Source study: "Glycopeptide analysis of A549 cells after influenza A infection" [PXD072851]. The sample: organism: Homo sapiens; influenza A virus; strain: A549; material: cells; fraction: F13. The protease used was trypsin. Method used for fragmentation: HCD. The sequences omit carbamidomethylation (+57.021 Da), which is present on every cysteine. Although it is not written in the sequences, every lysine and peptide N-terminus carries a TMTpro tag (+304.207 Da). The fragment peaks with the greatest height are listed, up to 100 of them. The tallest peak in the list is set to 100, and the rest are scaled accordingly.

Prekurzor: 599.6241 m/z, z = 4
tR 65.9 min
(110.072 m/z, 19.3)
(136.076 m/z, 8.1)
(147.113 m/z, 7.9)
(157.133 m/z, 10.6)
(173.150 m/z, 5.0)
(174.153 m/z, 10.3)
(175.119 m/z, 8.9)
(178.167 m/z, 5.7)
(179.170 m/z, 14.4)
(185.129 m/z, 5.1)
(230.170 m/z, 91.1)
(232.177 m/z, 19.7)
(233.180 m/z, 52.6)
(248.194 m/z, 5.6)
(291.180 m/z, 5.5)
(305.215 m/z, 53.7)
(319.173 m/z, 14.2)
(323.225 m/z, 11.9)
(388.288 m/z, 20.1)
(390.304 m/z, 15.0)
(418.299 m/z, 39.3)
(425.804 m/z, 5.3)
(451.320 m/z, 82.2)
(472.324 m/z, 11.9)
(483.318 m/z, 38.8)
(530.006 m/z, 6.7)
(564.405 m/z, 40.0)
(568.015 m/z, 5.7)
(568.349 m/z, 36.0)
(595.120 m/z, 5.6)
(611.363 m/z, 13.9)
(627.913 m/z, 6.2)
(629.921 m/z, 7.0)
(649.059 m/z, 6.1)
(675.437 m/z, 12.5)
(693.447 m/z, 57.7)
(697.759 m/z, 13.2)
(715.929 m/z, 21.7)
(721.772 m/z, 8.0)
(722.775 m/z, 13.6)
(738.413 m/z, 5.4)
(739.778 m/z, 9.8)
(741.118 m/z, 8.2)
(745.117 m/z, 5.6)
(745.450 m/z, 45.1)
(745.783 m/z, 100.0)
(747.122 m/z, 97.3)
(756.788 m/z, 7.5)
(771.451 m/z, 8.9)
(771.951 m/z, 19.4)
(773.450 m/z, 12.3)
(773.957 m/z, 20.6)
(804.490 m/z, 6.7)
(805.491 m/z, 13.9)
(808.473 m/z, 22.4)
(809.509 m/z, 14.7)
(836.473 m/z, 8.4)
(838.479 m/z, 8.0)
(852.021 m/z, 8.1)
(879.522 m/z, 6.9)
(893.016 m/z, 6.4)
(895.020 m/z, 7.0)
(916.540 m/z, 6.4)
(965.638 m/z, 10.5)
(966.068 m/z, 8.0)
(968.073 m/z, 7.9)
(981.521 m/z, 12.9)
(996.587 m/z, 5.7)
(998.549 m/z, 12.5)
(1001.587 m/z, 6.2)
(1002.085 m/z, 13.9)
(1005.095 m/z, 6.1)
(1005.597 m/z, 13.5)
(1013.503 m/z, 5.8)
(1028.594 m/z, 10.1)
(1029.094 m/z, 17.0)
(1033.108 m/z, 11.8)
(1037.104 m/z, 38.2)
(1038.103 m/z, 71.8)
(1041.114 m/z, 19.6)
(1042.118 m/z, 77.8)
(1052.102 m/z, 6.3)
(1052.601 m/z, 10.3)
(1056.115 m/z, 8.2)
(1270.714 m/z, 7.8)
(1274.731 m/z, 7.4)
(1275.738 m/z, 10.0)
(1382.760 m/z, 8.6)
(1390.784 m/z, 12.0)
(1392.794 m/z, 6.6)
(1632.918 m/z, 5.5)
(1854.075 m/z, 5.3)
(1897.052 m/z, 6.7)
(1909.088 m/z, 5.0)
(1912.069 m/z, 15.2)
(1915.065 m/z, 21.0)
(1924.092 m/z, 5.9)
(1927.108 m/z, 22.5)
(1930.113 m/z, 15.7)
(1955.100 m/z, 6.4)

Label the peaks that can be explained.
305.215 intact tag, 390.304 a1, 418.299 b1, 425.804 b2^2, 451.320 y1, 483.318 b3^2, 530.006 b5^3, 564.405 y2, 568.349 b6^3, 595.120 p-H2O^4, 611.363 b7^3, 649.059 b8^3, 675.437 y3-H2O, 693.447 y3, 715.929 y6^2, 738.413 internal-DKW[+3.9949], 773.450 y7^2, 773.957 y7^2 iso1, 808.473 y4, 852.021 b6^2, 916.540 b7^2, 965.638 b3, 981.521 y5-NH3, 998.549 y5

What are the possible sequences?
LKDKW[+3.9949]DELK, probability 0.90

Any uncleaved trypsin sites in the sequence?
The enzyme failed to cut after K2 and K4, giving a count of 2.

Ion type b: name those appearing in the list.
b1, b2, b3, b5, b6, b7 and b8.